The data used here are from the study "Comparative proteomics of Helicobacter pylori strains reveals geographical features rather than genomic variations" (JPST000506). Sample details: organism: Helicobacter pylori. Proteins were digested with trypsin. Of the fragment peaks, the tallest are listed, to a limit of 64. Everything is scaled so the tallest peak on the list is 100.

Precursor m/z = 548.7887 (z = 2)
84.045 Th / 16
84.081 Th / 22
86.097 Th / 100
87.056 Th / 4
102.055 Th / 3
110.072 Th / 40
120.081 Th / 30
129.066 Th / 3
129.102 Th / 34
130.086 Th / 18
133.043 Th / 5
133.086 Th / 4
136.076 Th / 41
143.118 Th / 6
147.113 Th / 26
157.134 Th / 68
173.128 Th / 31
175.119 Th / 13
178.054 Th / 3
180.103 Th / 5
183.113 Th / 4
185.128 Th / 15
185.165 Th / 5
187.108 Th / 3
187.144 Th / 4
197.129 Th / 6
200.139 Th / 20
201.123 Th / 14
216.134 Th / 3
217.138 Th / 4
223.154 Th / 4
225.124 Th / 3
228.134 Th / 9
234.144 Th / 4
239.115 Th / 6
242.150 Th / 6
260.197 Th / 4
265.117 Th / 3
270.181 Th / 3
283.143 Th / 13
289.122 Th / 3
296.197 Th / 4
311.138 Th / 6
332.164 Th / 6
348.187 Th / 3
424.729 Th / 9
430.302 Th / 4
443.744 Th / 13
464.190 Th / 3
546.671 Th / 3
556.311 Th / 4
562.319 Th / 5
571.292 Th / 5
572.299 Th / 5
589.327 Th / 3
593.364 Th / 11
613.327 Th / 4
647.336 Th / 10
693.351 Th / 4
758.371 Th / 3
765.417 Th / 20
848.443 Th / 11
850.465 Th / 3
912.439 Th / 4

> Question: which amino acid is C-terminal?
Lysine, i.e. K.

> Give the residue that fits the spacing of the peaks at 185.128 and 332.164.
Gap of 147.036 observed, consistent with residue mass 147.035 for methionine (M) with oxidation.

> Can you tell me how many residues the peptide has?
The peptide has 10 residues.

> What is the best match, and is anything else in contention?
AIM[+15.9949]GDYGLIK
Match confidence: 99%

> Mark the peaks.
84.081 is immonium K-NH3, 86.097 is immonium L/I, 129.102 is y1-H2O+, 130.086 is y1-NH3+, 136.076 is immonium Y, 147.113 is y1+, 157.134 is a2+, 185.128 is b2+, 260.197 is y2+, 332.164 is b3+, 430.302 is y4+, 593.364 is y5+, 765.417 is y7+

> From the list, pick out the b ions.
b2 and b3.

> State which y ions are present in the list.
y1, y2, y4, y5 and y7.

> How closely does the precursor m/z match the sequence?
Referenced to the computed m/z of 548.7890, the error is -0.5 ppm.

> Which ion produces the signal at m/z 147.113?
At m/z 147.113: y1+, corresponding to the last residue (K), charge 1+.